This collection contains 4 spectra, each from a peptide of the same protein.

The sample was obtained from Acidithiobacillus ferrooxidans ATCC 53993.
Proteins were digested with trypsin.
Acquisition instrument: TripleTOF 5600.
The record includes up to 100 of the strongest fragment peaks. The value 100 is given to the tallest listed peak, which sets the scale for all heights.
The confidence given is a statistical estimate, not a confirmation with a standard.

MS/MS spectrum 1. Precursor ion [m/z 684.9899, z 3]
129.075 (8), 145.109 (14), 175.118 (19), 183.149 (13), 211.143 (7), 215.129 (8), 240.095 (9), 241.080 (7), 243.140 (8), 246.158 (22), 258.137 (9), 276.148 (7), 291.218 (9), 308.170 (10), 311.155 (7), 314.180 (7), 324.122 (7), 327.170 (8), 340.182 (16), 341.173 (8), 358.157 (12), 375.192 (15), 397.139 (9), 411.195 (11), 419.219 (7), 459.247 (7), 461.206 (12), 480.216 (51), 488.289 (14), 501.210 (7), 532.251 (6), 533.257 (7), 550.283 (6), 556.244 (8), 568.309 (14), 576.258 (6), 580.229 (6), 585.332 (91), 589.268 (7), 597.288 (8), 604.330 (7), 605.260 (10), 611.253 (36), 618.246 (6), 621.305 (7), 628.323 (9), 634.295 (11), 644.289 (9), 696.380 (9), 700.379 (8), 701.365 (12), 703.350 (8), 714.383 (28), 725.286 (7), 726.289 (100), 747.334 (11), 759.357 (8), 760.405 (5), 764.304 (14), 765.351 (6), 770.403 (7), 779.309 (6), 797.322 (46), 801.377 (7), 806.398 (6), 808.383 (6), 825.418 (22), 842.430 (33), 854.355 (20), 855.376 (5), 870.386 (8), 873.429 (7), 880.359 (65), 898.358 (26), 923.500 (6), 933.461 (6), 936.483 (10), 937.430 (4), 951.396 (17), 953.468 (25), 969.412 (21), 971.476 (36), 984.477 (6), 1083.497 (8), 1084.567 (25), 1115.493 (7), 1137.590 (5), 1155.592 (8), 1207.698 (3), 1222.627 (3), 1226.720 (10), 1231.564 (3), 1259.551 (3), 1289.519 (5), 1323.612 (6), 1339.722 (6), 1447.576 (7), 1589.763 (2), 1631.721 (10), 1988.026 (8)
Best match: (itraq4)-YGDMDATALEQEPIEAR [99%]
Peak assignments:
y1 +R: 175.118
y2 +A: 246.158
y3 +E: 375.192
y4 +I: 488.289
y5 +P: 585.332
y6 +E: 714.383
y7 +Q: 842.430
y8 +E: 971.476
y9 +L: 1084.567
y10 +A: 1155.592
b1 +(itraq4)-Y: 308.170
b3 +GD: 480.216
b4 +M: 611.253
b5 +D: 726.289
b6 +A: 797.322
b7 +T: 898.358
b8 +A: 969.412
y5-NH3: 568.309
y6-H2O: 696.380
y7-NH3: 825.418
y8-H2O: 953.468
y10-H2O: 1137.590
b6-H2O: 779.309
b7-H2O: 880.359
b8-H2O: 951.396
int. PI-CO: 183.149
int. PI: 211.143
int. EPI: 340.182
cleaved tag: 145.109

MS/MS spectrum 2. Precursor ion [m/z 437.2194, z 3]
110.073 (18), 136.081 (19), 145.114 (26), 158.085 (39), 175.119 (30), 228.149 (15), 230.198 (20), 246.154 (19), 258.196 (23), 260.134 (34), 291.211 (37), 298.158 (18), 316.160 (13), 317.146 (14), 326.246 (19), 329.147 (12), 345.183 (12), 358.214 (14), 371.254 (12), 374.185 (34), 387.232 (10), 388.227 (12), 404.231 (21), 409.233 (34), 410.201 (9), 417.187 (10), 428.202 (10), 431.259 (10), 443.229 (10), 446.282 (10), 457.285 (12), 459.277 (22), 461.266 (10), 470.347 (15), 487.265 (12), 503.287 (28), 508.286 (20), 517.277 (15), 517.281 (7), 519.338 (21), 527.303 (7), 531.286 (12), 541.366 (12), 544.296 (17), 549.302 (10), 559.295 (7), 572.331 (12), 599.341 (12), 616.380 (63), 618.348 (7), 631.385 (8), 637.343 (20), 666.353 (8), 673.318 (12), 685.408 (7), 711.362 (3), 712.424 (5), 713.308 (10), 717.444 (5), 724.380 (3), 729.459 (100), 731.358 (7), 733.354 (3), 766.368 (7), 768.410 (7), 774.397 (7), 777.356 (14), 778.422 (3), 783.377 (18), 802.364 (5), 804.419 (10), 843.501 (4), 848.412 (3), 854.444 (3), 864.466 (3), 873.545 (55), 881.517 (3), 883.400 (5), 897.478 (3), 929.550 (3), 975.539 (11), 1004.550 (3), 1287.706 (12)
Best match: (itraq4)-DNLGEEVYAR [99%]
Peak assignments:
y1 +R: 175.119
y2 +A: 246.154
y4 +VY: 508.286
y5 +E: 637.343
y6 +E: 766.368
b1 +(itraq4)-D: 260.134
b2 +N: 374.185
b3 +L: 487.265
b5 +GE: 673.318
b6 +E: 802.364
a3: 459.277

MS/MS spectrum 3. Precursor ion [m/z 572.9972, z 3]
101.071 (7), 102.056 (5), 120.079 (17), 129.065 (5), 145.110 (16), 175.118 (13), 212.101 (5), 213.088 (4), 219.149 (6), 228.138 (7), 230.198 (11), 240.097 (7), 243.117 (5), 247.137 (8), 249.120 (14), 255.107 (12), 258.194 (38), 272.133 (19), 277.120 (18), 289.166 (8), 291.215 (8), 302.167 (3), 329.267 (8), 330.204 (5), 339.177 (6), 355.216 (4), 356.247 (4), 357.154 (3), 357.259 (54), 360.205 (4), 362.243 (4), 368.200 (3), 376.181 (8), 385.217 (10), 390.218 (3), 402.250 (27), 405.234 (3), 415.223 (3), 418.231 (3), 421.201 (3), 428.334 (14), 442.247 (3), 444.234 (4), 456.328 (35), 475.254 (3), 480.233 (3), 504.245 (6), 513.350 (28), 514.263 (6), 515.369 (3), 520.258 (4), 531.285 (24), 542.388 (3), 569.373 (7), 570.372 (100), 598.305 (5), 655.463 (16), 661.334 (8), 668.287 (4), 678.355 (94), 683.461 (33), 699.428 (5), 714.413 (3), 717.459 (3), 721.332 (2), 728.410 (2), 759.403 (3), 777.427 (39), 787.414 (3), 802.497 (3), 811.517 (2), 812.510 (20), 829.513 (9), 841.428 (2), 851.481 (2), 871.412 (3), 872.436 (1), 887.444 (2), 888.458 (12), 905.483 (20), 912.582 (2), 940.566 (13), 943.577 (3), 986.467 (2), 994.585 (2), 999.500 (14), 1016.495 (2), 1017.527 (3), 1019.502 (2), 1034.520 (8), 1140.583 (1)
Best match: (itraq4)-LVVGGIEQVFEINR [99%]
Peak assignments:
y1 +R: 175.118
y2 +N: 289.166
y3 +I: 402.250
y4 +E: 531.285
y5 +F: 678.355
y6 +V: 777.427
y7 +Q: 905.483
y8 +E: 1034.520
b1 +(itraq4)-L: 258.194
b2 +V: 357.259
b3 +V: 456.328
b4 +G: 513.350
b5 +G: 570.372
b6 +I: 683.461
b7 +E: 812.510
b8 +Q: 940.566
y2-NH3: 272.133
y3-NH3: 385.217
y4-NH3: 514.263
y5-NH3: 661.334
y6-H2O: 759.403
y7-NH3: 888.458
y7-H2O++: 444.234
a1: 230.198
a2: 329.267
a3: 428.334
a6: 655.463
int. FE: 277.120
int. EQVF: 504.245
Imm-Q: 101.071
Imm-E: 102.056
Imm-F: 120.079
cleaved tag: 145.110

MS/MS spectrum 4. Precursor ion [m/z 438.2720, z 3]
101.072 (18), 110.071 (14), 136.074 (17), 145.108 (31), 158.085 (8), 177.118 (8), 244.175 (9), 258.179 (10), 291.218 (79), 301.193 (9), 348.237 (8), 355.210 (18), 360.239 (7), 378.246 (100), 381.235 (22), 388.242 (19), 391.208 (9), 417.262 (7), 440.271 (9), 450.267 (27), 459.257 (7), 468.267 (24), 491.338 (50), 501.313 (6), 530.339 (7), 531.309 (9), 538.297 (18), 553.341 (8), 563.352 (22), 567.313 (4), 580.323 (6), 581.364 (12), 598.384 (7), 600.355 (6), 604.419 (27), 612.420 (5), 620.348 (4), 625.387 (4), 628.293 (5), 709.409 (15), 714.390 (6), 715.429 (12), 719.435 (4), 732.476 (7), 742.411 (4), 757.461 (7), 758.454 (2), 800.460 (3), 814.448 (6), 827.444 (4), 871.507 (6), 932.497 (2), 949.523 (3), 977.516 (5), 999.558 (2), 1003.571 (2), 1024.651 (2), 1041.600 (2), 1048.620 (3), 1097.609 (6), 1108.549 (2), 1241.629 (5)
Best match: (itraq4)-VHSLQLLSK(itraq4) [99%]
Peak assignments:
y1 +K(itraq4): 291.218
y2 +S: 378.246
y3 +L: 491.338
y4 +L: 604.419
y5 +Q: 732.476
b1 +(itraq4)-V: 244.175
b2 +H: 381.235
b3 +S: 468.267
b4 +L: 581.364
b5 +Q: 709.409
b5++: 355.210
y2-H2O: 360.239
b3-H2O: 450.267
b4-H2O: 563.352
a3: 440.271
Imm-Q: 101.072
Imm-H: 110.071
cleaved tag: 145.108

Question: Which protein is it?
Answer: Lysine--tRNA ligase (lysS, A0A2W1K6D1).

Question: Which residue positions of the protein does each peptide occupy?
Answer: YGDMDATALEQEPIEAR (44-60), DNLGEEVYAR (93-102), VHSLQLLSK (130-138), LVVGGIEQVFEINR (237-250).

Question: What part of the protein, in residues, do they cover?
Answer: The protein has 496 residues and they cover 50 of them (10%).